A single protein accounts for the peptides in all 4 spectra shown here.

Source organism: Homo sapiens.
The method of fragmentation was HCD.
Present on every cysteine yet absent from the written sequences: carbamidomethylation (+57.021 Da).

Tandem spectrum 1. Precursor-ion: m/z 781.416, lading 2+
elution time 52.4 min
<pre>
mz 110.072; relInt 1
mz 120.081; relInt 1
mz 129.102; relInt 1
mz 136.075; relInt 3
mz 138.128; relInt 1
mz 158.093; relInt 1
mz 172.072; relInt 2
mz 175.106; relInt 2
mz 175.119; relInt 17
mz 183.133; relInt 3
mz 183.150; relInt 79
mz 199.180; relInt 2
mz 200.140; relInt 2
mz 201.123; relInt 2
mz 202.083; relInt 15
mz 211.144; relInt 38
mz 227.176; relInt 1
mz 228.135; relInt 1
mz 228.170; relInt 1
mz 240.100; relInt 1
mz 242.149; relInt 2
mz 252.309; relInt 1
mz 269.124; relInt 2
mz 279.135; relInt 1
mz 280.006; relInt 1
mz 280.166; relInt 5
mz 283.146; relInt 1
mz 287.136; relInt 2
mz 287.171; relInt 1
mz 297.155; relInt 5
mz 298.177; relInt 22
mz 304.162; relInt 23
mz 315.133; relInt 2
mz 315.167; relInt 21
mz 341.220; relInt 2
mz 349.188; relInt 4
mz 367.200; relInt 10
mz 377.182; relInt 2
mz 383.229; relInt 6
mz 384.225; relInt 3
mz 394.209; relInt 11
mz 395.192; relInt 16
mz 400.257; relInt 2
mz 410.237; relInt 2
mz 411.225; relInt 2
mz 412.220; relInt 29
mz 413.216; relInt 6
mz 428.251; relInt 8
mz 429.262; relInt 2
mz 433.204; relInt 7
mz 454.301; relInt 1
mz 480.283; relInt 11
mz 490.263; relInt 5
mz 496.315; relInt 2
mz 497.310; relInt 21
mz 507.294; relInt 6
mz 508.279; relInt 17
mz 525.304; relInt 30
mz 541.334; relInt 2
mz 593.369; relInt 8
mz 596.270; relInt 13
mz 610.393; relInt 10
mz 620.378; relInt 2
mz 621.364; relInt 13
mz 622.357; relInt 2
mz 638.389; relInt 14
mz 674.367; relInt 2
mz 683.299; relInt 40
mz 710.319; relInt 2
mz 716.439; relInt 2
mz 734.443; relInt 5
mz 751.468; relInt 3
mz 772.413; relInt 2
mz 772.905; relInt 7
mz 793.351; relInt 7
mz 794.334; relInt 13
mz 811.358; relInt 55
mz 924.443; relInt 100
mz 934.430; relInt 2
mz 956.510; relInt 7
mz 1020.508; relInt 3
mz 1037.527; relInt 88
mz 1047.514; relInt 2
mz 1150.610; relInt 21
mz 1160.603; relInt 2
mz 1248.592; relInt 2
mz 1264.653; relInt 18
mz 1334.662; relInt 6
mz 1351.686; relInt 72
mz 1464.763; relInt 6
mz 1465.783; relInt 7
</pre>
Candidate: PLSNLLLQSYEER
Confidence: confident
Alternative assignments: none close
Labelled peaks:
- 136.075: immonium Y
- 158.093: y1-17
- 175.119: y1
- 183.150: a2
- 199.180: LL-28 internal
- 200.140: NL-28 internal
- 201.123: LS internal
- 202.083: SN internal
- 211.144: b2
- 227.176: LL internal
- 228.135: NL internal
- 242.149: LQ internal
- 280.166: b3-18
- 287.136: y2-17
- 297.155: LSN-18 internal
- 298.177: b3
- 304.162: y2
- 315.167: LSN internal
- 341.220: NLL internal
- 384.225: a4
- 394.209: b4-18
- 395.192: b4-17
- 412.220: b4
- 428.251: LSNL internal
- 433.204: y3
- 454.301: NLLL internal
- 497.310: a5
- 507.294: b5-18
- 508.279: b5-17
- 525.304: b5
- 596.270: y4
- 610.393: a6
- 620.378: b6-18
- 621.364: b6-17
- 638.389: b6
- 683.299: y5
- 734.443: b7-17
- 751.468: b7
- 772.413: parent-18(2+)
- 772.905: parent-17(2+)
- 793.351: y6-18
- 794.334: y6-17
- 811.358: y6
- 924.443: y7
- 1020.508: y8-17
- 1037.527: y8
- 1150.610: y9
- 1264.653: y10
- 1334.662: y11-17
- 1351.686: y11
- 1464.763: y12

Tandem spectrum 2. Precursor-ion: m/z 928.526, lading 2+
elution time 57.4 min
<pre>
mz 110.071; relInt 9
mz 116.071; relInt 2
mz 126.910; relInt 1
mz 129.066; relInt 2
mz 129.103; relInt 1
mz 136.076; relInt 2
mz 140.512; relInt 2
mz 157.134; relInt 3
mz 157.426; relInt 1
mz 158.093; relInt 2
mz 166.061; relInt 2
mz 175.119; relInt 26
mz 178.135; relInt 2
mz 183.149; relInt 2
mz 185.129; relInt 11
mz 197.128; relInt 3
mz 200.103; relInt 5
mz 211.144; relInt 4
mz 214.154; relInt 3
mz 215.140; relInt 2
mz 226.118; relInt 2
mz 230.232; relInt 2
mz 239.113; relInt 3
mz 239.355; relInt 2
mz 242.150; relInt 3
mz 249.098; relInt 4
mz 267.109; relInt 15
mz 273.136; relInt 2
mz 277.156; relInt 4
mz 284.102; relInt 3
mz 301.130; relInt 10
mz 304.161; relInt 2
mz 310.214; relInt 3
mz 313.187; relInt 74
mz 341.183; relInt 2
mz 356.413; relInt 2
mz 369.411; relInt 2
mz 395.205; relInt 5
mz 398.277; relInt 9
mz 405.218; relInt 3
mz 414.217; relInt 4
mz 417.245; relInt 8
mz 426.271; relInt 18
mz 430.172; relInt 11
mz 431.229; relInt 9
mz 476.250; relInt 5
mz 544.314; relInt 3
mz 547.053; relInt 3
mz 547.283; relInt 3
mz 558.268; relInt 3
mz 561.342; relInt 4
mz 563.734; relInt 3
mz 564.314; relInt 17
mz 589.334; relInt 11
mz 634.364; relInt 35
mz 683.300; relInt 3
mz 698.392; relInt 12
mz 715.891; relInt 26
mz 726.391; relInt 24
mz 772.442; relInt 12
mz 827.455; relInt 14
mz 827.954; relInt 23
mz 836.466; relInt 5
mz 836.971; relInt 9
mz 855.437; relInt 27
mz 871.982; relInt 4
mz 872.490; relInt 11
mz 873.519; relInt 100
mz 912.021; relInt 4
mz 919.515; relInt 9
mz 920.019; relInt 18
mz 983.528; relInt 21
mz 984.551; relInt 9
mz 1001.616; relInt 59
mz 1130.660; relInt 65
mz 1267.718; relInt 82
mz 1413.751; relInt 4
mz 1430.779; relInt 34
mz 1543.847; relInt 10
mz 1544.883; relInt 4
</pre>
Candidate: LAQLYHEKPLVFLER
Confidence: confident
Alternative assignments: none close
Labelled peaks:
- 110.071: immonium H
- 136.076: immonium Y
- 157.134: a2
- 158.093: y1-17
- 175.119: y1
- 183.149: PL-28 internal
- 185.129: b2
- 200.103: AQ internal
- 211.144: PL internal
- 214.154: QL-28 internal
- 239.113: HE-28 internal
- 242.150: QL internal
- 249.098: HE-18 internal
- 267.109: HE internal
- 273.136: YH-28 internal
- 277.156: LY internal
- 301.130: YH internal
- 304.161: y2
- 310.214: PLV internal
- 313.187: b3
- 395.205: HEK internal
- 398.277: a4
- 414.217: LYH internal
- 417.245: y3
- 426.271: b4
- 430.172: YHE internal
- 476.250: AQLY internal
- 547.283: y4-17
- 558.268: YHEK internal
- 561.342: a5
- 564.314: y4
- 589.334: b5
- 634.364: y10(2+)
- 715.891: y11(2+)
- 726.391: b6
- 772.442: y12(2+)
- 827.455: y13-18(2+)
- 827.954: y13-17(2+)
- 836.466: y13(2+)
- 836.971: y13(2+) 13C
- 855.437: b7
- 871.982: y14(2+)
- 873.519: y7
- 919.515: parent-18(2+)
- 920.019: parent-17(2+)
- 983.528: b8
- 1001.616: y8
- 1130.660: y9
- 1267.718: y10
- 1413.751: y11-17
- 1430.779: y11
- 1543.847: y12

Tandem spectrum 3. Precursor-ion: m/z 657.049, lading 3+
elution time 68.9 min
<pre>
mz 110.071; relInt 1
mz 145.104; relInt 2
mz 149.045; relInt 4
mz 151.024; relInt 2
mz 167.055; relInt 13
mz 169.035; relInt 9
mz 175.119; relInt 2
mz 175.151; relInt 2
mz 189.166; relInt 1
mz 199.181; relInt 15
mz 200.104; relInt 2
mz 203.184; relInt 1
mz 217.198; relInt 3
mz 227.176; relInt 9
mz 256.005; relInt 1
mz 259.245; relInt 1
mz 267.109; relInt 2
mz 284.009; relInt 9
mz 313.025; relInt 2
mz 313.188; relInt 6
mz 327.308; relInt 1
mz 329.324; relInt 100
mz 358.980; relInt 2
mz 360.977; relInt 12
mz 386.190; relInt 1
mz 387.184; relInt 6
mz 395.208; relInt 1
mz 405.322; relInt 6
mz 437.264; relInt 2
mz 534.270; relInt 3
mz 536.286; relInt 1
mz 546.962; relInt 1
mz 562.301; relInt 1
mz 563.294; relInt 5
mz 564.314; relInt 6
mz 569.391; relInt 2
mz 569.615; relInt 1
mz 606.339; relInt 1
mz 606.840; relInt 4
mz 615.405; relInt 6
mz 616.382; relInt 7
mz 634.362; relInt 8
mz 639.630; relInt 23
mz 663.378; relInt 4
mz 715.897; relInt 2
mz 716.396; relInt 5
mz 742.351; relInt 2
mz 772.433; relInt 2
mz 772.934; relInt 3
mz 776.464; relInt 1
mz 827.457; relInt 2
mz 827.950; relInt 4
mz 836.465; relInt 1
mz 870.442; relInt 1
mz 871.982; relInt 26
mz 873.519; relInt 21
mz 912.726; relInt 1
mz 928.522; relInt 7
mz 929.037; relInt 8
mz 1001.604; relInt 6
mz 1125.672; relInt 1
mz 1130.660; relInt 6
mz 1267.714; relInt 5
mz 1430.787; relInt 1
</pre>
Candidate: ILAQLYHEKPLVFLER
Confidence: confident
Alternative assignments: none close
Labelled peaks:
- 110.071: immonium H
- 175.119: y1
- 199.181: a2
- 227.176: b2
- 313.188: LAQ internal
- 437.264: y7(2+)
- 564.314: y4
- 634.362: y10(2+)
- 663.378: y5
- 715.897: y11(2+)
- 772.433: y12(2+)
- 772.934: y12(2+) 13C
- 776.464: y6
- 827.457: y13-18(2+)
- 827.950: y13-17(2+)
- 836.465: y13(2+)
- 871.982: y14(2+)
- 873.519: y7
- 928.522: y15(2+)
- 1001.604: y8
- 1130.660: y9
- 1267.714: y10
- 1430.787: y11

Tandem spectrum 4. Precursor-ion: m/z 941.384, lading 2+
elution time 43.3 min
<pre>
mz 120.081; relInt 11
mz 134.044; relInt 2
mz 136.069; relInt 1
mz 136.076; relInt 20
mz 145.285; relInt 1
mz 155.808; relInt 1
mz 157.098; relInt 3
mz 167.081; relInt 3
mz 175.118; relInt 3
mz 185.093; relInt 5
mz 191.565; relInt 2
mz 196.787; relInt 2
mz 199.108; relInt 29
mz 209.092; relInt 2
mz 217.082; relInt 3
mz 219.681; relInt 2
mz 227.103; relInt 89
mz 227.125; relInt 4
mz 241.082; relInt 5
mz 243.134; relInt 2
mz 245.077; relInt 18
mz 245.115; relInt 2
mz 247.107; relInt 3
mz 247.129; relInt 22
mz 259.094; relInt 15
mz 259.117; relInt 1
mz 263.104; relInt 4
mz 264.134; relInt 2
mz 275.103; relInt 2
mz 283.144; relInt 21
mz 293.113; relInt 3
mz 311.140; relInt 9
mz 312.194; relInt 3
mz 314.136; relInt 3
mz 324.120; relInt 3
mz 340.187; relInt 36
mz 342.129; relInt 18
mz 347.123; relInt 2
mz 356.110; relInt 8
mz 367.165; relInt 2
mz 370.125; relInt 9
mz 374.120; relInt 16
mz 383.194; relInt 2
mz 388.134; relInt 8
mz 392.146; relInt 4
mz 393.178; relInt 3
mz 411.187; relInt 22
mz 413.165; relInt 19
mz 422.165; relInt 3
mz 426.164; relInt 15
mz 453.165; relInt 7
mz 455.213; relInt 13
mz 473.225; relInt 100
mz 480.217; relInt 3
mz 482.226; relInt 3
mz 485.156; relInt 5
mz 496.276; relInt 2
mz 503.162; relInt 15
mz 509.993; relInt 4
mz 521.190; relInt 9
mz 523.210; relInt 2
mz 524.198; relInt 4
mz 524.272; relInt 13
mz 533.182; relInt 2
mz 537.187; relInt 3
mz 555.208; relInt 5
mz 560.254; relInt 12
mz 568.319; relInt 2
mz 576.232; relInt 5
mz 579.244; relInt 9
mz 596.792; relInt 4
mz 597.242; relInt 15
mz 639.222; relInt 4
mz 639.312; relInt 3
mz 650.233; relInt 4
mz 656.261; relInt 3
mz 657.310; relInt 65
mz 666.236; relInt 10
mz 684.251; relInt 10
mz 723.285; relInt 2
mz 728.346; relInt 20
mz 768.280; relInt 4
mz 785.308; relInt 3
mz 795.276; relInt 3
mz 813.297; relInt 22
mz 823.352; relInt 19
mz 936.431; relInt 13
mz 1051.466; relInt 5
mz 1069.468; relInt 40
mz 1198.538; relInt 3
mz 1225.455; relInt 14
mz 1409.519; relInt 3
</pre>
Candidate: YFDEEEPEDAPSPELD
Confidence: confident
Alternative assignments: none close
Labelled peaks:
- 120.081: immonium F
- 134.044: y1
- 136.076: immonium Y
- 157.098: PS-28 internal
- 167.081: PS-18 internal
- 185.093: PS internal
- 199.108: EP-28 internal
- 209.092: EP-18 internal
- 217.082: DE-28 internal
- 227.103: EP internal
- 241.082: EE-18 internal
- 243.134: EL internal
- 245.077: DE internal
- 247.129: y2
- 259.094: EE internal
- 263.104: FD internal
- 283.144: a2
- 311.140: b2
- 314.136: SPE internal
- 324.120: PED-18 internal
- 340.187: PEL internal
- 342.129: PED internal
- 356.110: DEE-18 internal
- 370.125: EEE-18 internal
- 374.120: DEE internal
- 388.134: EEE internal
- 392.146: FDE internal
- 411.187: PSPE internal
- 413.165: PEDA internal
- 426.164: b3
- 455.213: y4-18
- 473.225: y4
- 503.162: DEEE internal
- 521.190: FDEE internal
- 524.272: PSPEL internal
- 555.208: b4
- 560.254: y5
- 656.261: a5
- 657.310: y6
- 666.236: b5-18
- 684.251: b5
- 728.346: y7
- 795.276: b6-18
- 813.297: b6
- 1051.466: y10-18
- 1069.468: y10
- 1225.455: b10

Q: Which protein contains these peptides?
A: Coiled-coil domain-containing protein 97 (CCDC97, Q96F63).

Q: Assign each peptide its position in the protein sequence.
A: ILAQLYHEKPLVFLER (95-110), LAQLYHEKPLVFLER (96-110), PLSNLLLQSYEER (219-231), YFDEEEPEDAPSPELD (326-341).

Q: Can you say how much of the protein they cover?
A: Residue count: 45 covered of 343 total (13%).